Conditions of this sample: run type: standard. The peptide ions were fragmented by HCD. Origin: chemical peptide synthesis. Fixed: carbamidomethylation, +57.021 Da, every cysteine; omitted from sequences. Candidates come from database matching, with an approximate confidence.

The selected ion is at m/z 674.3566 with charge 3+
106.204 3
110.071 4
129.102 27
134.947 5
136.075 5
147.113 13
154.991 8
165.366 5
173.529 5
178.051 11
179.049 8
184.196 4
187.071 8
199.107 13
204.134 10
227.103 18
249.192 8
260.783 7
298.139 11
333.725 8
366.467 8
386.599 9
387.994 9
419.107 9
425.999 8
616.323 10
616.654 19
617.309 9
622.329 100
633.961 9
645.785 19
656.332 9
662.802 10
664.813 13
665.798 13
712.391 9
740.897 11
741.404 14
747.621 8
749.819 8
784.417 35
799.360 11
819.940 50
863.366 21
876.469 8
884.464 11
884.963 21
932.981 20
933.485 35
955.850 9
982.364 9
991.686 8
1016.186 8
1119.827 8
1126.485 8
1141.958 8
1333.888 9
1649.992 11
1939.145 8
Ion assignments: y18^3 (622.33); y16^2 (819.94); y15^2 (784.42); y18^2 isotope (933.49); a2 (129.10); y17^2 isotope (884.96); y18^2 (932.98); y14^2 isotope (741.40); y1 (147.11); y17^2 (884.46); int. PEA (298.14); y14^2 (740.90); y2 (204.13); y13^2 (712.39)
Suggested sequence: GVPEASGPQNNGKQLRPSGK
Confidence in the match: 90%
Modified residues: none
Calculated monoisotopic mass: 2020.0450 Da
Error: +1.5 ppm
Explained intensity: 47%
Measured neutral mass: 2020.048 Da
Order not fixed by the main ion series: G1-V2, P8-S18